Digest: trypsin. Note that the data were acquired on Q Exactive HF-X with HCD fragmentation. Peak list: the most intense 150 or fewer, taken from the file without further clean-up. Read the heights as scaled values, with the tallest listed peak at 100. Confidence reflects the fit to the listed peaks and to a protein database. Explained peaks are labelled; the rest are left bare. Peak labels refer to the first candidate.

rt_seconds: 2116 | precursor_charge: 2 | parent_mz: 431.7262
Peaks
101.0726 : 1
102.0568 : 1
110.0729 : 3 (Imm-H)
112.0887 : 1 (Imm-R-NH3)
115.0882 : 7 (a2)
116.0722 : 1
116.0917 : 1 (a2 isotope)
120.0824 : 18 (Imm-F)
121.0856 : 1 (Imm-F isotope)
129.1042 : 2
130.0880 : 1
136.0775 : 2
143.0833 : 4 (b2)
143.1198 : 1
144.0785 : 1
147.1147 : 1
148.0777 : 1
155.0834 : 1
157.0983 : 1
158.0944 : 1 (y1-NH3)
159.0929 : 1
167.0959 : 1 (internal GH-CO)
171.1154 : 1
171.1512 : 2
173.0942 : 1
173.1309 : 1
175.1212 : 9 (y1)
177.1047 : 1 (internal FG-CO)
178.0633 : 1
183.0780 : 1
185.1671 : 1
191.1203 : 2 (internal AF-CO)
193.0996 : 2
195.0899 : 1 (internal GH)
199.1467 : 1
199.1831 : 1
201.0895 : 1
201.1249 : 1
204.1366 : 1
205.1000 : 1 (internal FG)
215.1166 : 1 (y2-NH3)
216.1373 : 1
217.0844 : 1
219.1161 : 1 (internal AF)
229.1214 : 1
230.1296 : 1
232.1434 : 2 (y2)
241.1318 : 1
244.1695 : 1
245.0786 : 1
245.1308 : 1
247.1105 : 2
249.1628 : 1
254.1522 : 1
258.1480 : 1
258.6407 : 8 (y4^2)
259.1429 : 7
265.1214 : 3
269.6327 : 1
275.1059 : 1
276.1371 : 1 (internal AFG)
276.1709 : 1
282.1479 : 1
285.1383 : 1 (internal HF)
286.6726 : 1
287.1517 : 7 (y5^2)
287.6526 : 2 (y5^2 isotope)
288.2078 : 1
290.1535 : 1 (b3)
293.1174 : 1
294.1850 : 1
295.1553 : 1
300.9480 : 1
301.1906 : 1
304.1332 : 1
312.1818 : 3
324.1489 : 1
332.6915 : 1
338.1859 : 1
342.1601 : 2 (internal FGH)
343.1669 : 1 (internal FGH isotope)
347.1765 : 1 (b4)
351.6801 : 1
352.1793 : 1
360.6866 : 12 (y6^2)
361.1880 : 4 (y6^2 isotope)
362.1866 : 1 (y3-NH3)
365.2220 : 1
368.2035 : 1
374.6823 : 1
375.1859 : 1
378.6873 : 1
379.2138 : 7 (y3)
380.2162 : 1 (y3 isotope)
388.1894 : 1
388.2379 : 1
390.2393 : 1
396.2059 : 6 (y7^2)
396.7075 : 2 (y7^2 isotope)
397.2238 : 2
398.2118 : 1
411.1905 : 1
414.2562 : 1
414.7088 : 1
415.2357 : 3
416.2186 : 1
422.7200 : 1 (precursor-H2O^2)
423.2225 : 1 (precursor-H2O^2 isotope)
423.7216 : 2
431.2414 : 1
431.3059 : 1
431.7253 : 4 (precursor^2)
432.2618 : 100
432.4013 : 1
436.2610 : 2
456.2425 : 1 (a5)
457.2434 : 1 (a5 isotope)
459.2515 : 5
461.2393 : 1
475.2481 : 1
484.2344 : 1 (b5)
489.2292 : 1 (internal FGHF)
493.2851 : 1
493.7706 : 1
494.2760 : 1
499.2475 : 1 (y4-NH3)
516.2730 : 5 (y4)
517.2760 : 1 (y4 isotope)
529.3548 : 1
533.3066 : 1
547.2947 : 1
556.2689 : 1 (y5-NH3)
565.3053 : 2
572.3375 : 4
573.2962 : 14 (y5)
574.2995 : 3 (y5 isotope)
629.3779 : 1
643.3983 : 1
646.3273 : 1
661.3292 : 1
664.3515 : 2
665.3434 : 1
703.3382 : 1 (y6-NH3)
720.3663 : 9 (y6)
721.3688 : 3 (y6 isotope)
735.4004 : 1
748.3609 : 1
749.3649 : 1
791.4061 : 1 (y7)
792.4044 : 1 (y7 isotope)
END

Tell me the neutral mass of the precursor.
Result 861.438 Da; calc: (m/z − 1.00728) × 2.

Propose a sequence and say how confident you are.
AAFGHFGR (99%)

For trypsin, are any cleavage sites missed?
No, none.

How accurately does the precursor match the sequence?
Compared with the calculated m/z (431.7196), the error amounts to +15.4 ppm.

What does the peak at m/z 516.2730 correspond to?
The m/z 516.2730 peak is y4, meaning the last 4 residues (HFGR), charge 1+.